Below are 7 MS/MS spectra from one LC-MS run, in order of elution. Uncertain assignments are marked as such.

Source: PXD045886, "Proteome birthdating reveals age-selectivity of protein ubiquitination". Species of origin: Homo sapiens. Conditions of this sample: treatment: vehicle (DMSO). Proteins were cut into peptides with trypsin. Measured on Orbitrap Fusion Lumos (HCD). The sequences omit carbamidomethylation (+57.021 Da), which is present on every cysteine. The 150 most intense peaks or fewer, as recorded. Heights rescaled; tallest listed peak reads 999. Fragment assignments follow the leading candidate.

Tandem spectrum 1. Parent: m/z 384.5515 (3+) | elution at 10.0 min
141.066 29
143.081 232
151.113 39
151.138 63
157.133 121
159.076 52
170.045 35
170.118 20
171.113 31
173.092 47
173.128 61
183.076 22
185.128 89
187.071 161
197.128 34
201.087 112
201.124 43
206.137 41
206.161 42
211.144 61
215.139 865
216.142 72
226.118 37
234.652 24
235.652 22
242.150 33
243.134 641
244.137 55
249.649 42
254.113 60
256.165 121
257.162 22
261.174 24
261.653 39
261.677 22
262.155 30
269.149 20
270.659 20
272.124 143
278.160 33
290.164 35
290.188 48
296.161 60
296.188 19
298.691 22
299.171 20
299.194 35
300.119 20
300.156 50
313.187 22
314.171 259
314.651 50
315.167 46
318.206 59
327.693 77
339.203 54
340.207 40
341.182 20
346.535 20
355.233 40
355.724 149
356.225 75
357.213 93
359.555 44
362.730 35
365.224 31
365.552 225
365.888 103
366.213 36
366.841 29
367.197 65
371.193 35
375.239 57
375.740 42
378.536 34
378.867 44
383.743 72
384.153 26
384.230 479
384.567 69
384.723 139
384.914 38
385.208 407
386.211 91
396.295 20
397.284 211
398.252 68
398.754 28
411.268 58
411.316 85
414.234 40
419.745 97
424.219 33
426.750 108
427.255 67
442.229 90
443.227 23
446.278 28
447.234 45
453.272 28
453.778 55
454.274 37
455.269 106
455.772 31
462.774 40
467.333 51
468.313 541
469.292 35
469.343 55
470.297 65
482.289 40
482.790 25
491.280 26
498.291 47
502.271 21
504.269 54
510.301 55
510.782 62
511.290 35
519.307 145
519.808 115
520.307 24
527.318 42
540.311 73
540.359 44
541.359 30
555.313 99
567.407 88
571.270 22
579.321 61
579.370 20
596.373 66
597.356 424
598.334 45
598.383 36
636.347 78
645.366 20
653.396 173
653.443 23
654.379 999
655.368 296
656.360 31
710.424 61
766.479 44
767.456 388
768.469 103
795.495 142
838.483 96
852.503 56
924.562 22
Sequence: unassigned

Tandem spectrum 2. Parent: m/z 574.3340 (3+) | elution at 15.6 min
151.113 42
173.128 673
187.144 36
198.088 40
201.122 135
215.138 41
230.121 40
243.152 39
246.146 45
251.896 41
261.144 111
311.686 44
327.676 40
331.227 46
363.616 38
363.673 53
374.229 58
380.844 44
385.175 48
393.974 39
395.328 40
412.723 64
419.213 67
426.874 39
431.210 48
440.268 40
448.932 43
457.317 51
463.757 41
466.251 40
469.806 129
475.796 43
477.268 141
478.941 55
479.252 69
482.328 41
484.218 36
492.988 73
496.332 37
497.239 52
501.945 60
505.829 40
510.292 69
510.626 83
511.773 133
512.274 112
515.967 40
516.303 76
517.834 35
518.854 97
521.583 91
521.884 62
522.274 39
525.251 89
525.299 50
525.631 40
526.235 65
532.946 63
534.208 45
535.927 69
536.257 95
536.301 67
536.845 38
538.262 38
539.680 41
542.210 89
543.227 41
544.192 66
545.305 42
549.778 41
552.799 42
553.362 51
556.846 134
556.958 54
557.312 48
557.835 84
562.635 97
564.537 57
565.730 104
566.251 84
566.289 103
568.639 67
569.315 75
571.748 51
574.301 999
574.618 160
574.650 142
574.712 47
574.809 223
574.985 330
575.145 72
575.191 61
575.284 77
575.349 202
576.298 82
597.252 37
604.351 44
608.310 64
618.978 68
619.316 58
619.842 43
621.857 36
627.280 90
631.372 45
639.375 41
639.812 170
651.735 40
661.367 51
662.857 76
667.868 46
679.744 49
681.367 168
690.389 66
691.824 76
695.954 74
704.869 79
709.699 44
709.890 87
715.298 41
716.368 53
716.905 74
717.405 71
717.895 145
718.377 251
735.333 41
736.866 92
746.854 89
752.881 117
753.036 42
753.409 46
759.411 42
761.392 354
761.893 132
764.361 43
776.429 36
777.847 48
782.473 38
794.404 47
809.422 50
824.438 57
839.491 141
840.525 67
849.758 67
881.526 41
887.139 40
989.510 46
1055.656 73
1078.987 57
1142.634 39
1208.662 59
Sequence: none found

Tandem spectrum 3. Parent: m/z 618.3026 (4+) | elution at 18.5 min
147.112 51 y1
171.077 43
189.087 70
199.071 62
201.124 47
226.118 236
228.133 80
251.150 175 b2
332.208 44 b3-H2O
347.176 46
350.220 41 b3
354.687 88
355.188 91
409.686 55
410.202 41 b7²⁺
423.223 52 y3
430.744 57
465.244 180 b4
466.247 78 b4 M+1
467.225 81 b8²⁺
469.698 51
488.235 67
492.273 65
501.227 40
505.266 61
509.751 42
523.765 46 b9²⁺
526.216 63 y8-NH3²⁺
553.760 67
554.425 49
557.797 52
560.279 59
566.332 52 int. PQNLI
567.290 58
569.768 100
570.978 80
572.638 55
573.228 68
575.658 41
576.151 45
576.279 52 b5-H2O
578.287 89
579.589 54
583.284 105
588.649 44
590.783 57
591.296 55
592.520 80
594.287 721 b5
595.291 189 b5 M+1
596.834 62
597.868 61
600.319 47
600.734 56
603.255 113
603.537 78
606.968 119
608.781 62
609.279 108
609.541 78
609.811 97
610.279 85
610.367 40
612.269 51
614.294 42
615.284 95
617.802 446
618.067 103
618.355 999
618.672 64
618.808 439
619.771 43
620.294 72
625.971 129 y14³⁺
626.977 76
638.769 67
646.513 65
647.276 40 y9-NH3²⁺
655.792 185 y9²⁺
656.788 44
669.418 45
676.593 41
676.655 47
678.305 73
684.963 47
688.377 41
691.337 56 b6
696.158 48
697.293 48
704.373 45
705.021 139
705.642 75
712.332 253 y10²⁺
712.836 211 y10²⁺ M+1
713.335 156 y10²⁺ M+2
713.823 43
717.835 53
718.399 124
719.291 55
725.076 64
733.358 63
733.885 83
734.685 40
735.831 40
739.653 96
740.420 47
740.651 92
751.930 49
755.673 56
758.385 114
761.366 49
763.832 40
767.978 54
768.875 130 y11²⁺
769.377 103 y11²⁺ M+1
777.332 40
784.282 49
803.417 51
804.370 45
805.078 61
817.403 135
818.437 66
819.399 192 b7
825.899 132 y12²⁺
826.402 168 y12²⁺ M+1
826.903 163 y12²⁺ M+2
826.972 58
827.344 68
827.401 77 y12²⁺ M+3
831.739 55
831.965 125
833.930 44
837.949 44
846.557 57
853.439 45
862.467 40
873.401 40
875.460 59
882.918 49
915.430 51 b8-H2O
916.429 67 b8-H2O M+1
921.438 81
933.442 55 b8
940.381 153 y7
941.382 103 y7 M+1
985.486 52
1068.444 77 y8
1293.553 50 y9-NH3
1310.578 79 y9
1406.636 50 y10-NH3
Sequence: HLVDEPQNLIK[+114.0429]QNCDQFEK with an M+1 precursor
Certainty: confident

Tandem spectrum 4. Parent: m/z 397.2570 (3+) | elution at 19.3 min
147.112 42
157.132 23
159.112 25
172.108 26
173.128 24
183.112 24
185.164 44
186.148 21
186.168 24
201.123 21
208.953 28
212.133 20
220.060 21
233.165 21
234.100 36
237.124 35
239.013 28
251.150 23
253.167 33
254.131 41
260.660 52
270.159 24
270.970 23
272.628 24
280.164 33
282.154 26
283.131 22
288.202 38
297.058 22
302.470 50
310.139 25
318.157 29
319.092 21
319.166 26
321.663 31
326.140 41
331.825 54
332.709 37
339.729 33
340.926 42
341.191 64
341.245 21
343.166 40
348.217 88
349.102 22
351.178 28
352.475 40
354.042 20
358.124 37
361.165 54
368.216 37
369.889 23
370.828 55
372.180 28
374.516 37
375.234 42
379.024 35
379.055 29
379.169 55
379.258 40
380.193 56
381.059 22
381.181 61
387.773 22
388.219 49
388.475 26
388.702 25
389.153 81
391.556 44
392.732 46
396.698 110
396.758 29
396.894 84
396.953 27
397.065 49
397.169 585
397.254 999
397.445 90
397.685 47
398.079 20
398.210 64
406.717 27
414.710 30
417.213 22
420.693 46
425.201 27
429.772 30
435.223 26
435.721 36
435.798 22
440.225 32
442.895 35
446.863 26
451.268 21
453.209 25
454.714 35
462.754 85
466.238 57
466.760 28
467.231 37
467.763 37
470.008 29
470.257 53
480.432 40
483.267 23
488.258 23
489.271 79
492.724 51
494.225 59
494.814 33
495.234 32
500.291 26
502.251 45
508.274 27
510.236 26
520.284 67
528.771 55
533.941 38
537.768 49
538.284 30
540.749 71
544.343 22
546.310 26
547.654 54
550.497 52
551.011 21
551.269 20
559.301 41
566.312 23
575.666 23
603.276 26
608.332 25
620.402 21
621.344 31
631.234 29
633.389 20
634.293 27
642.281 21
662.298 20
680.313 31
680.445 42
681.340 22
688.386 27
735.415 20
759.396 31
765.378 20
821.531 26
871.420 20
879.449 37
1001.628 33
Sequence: unknown

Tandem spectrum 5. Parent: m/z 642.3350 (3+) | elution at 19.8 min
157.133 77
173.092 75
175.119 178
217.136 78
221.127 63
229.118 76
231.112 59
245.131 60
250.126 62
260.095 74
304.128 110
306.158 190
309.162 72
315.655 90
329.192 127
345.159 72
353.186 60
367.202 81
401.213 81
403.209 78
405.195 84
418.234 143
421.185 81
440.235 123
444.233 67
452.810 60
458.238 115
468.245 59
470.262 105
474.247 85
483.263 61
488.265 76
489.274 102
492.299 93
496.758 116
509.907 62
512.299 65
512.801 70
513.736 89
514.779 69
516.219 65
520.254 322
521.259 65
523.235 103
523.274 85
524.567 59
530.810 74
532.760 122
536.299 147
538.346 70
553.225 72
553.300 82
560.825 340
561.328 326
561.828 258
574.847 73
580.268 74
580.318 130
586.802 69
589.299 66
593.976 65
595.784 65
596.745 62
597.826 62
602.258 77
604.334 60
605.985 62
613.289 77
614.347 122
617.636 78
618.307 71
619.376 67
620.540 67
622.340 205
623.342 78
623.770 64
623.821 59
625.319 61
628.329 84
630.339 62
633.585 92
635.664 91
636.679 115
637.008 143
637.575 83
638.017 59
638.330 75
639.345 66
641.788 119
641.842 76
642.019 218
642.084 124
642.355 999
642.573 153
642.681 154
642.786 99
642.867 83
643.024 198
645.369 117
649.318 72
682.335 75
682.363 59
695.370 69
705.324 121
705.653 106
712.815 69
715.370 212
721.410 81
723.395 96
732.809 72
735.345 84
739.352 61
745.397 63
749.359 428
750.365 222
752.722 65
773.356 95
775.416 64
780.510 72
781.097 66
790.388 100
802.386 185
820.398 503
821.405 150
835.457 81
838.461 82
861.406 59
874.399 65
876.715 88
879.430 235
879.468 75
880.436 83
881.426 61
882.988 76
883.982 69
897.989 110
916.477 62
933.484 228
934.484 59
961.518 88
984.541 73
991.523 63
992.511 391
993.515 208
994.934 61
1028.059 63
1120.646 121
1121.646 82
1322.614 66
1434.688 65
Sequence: none found

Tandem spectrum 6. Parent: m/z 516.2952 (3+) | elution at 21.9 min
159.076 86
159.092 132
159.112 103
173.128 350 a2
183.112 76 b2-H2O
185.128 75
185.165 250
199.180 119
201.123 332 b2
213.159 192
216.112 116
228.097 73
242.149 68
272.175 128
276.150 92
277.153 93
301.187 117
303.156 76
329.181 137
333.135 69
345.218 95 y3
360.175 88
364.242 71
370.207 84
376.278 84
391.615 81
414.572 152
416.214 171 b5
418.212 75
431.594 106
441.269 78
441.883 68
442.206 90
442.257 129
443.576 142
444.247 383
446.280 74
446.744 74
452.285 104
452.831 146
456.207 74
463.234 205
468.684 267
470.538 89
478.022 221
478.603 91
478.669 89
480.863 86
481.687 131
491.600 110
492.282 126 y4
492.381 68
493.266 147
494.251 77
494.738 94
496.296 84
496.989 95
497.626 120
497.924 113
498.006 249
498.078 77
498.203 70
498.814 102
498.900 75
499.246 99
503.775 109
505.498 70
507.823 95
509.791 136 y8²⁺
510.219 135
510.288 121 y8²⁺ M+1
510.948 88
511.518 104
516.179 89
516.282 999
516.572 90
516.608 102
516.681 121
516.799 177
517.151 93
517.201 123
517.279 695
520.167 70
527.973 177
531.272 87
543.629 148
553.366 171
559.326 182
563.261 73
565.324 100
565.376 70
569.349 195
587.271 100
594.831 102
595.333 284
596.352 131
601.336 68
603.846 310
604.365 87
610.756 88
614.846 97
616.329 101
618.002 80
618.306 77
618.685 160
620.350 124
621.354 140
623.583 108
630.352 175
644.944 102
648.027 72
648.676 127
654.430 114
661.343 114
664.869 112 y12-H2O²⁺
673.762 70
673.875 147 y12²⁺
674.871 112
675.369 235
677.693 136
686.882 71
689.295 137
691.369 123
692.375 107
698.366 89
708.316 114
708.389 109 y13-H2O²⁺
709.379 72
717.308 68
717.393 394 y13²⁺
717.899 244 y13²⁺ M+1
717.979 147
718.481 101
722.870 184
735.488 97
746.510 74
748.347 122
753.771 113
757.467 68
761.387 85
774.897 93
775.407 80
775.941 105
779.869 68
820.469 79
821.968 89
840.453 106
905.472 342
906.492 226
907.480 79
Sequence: LSSAGLIYLHFGHK[+4.0251]
Certainty: tentative

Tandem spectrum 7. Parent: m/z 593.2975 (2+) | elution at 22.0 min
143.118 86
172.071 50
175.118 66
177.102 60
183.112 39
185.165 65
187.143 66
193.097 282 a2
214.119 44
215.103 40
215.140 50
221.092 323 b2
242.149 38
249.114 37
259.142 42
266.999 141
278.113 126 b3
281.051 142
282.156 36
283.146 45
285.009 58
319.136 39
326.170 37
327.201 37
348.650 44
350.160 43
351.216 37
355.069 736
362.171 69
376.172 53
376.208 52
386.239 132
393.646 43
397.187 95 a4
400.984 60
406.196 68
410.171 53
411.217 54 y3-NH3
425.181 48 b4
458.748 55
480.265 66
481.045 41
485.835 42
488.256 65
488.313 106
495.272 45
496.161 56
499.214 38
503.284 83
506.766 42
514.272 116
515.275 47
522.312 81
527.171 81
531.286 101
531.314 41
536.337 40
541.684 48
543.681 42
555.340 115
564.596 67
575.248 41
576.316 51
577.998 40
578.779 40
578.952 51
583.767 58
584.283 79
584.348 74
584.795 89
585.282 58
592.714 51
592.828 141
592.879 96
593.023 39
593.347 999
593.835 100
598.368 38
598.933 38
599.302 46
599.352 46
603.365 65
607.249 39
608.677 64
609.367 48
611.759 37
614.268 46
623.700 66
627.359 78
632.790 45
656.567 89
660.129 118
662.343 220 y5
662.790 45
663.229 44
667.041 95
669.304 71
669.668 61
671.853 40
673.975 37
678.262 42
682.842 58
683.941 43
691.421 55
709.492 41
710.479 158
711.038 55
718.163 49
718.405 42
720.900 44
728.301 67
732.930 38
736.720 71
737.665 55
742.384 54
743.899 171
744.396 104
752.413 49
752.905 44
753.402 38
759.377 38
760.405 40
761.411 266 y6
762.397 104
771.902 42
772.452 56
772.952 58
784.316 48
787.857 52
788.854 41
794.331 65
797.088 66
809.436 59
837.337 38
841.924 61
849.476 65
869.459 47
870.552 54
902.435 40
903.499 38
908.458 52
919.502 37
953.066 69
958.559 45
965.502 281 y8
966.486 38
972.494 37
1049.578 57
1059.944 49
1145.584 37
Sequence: GYGFVSFYNK[+4.0251]
Certainty: tentative